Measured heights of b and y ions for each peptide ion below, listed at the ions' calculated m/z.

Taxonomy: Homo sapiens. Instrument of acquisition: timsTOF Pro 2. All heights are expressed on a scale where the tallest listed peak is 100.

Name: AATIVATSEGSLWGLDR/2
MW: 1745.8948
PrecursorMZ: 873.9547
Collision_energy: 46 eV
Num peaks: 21
244.129 52 b3
290.146 50 y2
357.213 40 b4
403.230 28 y3
456.282 51 b5
460.251 44 y4
527.319 95 b6
628.366 22 b7
646.331 35 y5
759.415 33 y6
844.441 41 b9
846.447 84 y7
901.463 12 b10
903.468 63 y8
1032.511 43 y9
1119.543 100 y10
1220.591 34 y11
1287.658 47 b13
1291.628 27 y12
1390.696 59 y13
1503.780 26 y14

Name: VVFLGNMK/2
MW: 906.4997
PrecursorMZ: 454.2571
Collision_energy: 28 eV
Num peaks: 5
346.213 46 b3
449.218 75 y4
562.302 93 y5
709.370 100 y6
808.439 65 y7

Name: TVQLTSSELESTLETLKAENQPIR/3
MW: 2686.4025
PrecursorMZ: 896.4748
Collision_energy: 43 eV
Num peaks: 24
329.182 80 b3
385.256 82 y3
442.266 79 b4
513.314 42 y4
543.314 76 b5
585.336 38 y10^2
630.346 33 b6
706.399 41 y12^2
717.378 16 b7
800.439 38 y14^2
827.437 8 y7
846.420 70 b8
864.960 67 y15^2
955.532 71 y8
986.023 70 y17^2
1029.539 50 y18^2
1031.034 45 b19^2
1068.616 37 y9
1073.055 91 y19^2
1088.547 30 b10
1123.579 100 y20^2
1180.121 88 y21^2
1244.151 42 y22^2
1512.838 46 y13

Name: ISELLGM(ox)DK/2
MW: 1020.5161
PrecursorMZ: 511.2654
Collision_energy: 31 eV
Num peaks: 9
443.250 69 b4
466.197 38 y4
579.281 73 y5
613.356 100 b6
692.365 47 y6
760.391 69 b7
821.407 23 y7
875.418 54 b8
908.439 31 y8

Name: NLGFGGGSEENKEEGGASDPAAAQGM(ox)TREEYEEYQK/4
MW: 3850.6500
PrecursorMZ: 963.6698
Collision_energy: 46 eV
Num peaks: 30
228.134 84 b2
285.156 83 b3
432.224 62 b4
438.235 92 y3
489.246 83 b5
603.289 55 b7
690.321 22 b8
853.870 55 y13^2
889.388 100 y14^2
918.388 22 b19^2
924.907 95 y15^2
948.406 28 b10
960.426 88 y16^2
1008.952 96 y17^2
1062.449 56 b11
1066.465 84 y18^2
1073.470 94 b23^2
1109.981 64 y19^2
1145.500 61 y20^2
1174.011 53 y21^2
1190.544 95 b12
1202.521 91 y22^2
1267.043 72 y23^2
1331.564 69 y24^2
1448.629 30 b14
1517.154 95 y27^2
1562.672 64 b16
1578.676 76 y12
1633.709 69 b17
1653.702 70 y30^2

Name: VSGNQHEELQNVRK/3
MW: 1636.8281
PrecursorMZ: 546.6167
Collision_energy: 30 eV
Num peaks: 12
497.733 100 b9^2
516.325 45 y4
623.290 63 b6
640.839 86 y10^2
644.384 90 y5
697.860 64 y11^2
726.371 90 y12^2
757.468 41 y6
769.887 41 y13^2
886.510 35 y7
1015.553 16 y8
1152.612 28 y9

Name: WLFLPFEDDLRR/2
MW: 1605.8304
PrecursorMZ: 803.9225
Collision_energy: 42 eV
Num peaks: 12
300.171 100 b2
444.304 56 y3
447.239 50 b3
559.331 52 y4
560.323 45 b4
674.358 49 y5
804.444 43 b6
1047.522 59 y8
1048.514 42 b8
1160.606 22 y9
1420.758 82 y11
1432.726 56 b11

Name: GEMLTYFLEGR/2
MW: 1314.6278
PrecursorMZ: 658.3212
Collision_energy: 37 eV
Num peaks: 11
318.112 27 b3
431.196 29 b4
474.267 29 y4
532.244 22 b5
621.336 100 y5
695.307 23 b6
784.399 64 y6
885.446 78 y7
955.459 13 b8
998.531 38 y8
1129.571 25 y9

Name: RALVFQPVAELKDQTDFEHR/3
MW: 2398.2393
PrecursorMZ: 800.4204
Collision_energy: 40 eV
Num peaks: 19
294.187 36 b5^2
312.178 100 y2
406.742 40 b7^2
456.277 70 b8^2
466.715 84 y7^2
556.317 72 b10^2
588.276 64 y9^2
588.289 45 y4
703.316 34 y5
715.425 41 b6
734.420 42 b13^2
794.392 81 y13^2
804.363 45 y6
932.422 19 y7
982.583 13 b9
1047.449 26 y8
1111.626 36 b10
1175.544 19 y9
1224.710 31 b11

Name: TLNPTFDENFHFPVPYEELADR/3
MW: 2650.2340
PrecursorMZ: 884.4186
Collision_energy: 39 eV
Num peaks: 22
329.182 38 b3
496.738 15 y8^2
527.282 25 b5
594.798 52 y10^2
603.310 44 y5
668.333 39 y11^2
732.333 49 b12^2
736.862 43 y12^2
780.859 54 b13^2
789.378 24 b7
830.394 36 b14^2
895.416 42 y7
989.453 24 y16^2
992.468 44 y8
1062.987 10 y17^2
1113.510 40 y18^2
1146.036 5 b19^2
1162.037 100 y19^2
1179.532 35 b10
1188.589 5 y10
1219.058 56 y20^2
1275.600 47 y21^2

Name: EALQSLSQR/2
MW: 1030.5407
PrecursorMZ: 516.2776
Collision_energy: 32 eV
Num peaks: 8
303.178 77 y2
390.210 61 y3
503.294 45 y4
529.262 52 b5
590.326 49 y5
718.384 100 y6
831.468 57 y7
902.505 12 y8

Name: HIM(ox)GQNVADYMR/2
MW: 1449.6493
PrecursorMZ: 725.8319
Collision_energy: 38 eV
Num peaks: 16
251.150 100 b2
306.159 66 y2
398.186 74 b3
455.207 81 b4
469.223 90 y3
584.250 55 y4
655.287 47 y5
697.309 67 b6
754.355 47 y6
796.377 74 b7
868.398 68 y7
982.441 89 b9
996.457 30 y8
1053.478 99 y9
1200.514 50 y10
1313.598 10 y11